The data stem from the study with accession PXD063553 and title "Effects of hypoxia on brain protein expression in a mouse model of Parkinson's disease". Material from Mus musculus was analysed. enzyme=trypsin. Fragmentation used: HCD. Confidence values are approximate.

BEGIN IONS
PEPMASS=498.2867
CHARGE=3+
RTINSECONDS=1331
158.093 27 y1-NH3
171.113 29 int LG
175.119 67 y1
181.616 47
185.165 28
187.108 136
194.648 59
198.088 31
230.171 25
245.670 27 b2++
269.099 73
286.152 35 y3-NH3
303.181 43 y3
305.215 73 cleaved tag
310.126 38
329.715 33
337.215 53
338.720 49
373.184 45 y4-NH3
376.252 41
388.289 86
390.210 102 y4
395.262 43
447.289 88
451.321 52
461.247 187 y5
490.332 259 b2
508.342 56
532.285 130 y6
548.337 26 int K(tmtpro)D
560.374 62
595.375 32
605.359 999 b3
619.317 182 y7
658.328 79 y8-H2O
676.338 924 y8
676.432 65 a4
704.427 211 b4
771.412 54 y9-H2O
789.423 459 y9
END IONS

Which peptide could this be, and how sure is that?
GK(tmtpro)DVLGSAASGAR (firm)

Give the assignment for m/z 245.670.
Assignment for m/z 245.670: b2++, i.e. the first 2 residues (GK), charge 2+.